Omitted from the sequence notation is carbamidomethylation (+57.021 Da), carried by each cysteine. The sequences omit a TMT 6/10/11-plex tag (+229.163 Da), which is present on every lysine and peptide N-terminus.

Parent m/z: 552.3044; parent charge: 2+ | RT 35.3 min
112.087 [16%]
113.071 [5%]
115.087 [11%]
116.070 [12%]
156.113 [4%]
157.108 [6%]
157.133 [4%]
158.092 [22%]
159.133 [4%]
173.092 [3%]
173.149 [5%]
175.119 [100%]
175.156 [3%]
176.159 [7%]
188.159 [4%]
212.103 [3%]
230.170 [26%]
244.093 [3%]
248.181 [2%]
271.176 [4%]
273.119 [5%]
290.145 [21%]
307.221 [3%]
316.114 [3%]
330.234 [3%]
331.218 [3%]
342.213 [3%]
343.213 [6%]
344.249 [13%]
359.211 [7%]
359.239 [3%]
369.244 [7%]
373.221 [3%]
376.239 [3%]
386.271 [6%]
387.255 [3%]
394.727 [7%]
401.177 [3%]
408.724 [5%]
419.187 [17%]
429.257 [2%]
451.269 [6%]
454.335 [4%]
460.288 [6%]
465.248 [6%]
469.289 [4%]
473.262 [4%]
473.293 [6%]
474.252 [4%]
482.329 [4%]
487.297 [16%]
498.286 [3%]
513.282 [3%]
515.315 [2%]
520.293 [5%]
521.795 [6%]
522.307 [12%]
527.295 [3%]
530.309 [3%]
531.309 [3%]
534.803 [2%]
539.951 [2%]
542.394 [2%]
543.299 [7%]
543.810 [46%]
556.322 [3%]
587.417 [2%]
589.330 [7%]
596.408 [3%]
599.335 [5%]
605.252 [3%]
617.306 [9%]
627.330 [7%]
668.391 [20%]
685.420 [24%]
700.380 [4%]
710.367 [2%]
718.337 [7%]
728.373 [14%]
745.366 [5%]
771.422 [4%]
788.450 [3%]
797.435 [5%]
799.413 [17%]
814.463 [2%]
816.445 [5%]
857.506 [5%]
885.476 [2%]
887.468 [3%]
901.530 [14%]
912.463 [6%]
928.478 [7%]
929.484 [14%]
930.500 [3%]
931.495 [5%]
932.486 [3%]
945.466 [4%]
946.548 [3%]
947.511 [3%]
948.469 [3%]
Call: RIADEDR (confidence 90%)
Mods: only the fixed ones | Precursor error: +0.8 ppm | Intensity explained: 44% | Cleavages seen: 5 of 6 | Source protein: Eukaryotic translation initiation factor 3 subunit A (EIF3A, Q14152) | Residues: 1000-1006 | Protein's organism: Homo sapiens | Residues the ladder does not order: A3-D4
Peak annotations: 112.087 = immonium R-NH3, 157.108 = y1-H2O+, 158.092 = y1-NH3+, 175.119 = y1+, 230.170 = tag ion, 273.119 = y2-NH3+, 290.145 = y2+, 316.114 = int(ADE), 343.213 = b4++, 386.271 = b1+, 401.177 = y3-H2O+, 419.187 = y3+, 465.248 = b6++, 482.329 = b2-NH3+, 542.394 = a3+, 543.299 = parent-H2O++, 605.252 = y5+, 668.391 = b4-NH3+, 685.420 = b4+, 718.337 = y6+, 797.435 = b5-NH3+, 814.463 = b5+, 912.463 = b6-NH3+, 929.484 = b6+

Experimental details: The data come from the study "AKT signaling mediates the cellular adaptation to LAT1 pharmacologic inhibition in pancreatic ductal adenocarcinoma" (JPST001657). The biological source of the sample is Homo sapiens. Sample conditions: strain: MIA PaCa-2; material: cells. Digestion was done with trypsin. The instrument used was Q Exactive.